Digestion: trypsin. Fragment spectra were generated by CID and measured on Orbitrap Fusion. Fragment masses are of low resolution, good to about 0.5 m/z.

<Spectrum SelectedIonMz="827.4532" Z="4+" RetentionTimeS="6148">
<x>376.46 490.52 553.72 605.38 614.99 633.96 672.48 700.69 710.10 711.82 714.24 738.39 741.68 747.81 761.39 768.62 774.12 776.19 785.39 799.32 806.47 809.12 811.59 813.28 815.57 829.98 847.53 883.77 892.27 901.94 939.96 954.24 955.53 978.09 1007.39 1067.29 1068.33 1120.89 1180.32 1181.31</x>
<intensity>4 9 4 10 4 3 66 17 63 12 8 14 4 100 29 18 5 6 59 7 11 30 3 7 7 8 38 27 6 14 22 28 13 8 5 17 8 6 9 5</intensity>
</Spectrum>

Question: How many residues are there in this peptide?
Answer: Its length is 27 residues.

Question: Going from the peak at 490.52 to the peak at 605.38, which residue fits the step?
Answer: That is a gap of 114.86, so it matches aspartate (D) (residue mass 115.03).

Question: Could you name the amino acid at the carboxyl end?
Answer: Lysine, K.

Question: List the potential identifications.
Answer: [TMT6plex]-SPGQLQRPTGVAVHPSGDIIIADYDNK[TMT6plex] [very strong, 99%]

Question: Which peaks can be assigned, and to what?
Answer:
| m/z | ion |
|---|---|
| 376.46 | y1+ +K[TMT6plex] |
| 490.52 | y2+ +N |
| 605.38 | y3+ +D |
| 768.62 | y4+ +Y |
| 883.77 | y5+ +D |
| 954.24 | y6+ +A |
| 711.82 | b12++ |
| 761.39 | b13++ +V |
| 633.96 | b17+++ |
| 672.48 | b18+++ +D |
| 710.10 | b19+++ +I |
| 1120.89 | b20++ +I |
| 747.81 | b20+++ |
| 785.39 | b21+++ +I |
| 809.12 | b22+++ +A |
| 847.53 | b23+++ +D |
| 901.94 | b24+++ +Y |
| 939.96 | b25+++ +D |
| 978.09 | b26+++ +N |

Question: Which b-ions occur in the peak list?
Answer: b12, b13, b17, b18, b19, b20, b21, b22, b23, b24, b25 and b26.

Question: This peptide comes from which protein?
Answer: Tripartite motif-containing protein 2 (TRIM2, Q9C040), residues 529 to 555.

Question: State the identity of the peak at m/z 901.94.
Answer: mz=901.94; ion=b24+++; description=the first 24 residues (SPGQLQRPTGVAVHPSGDIIIADY), charge 3+

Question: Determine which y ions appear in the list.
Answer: y1, y2, y3, y4, y5 and y6.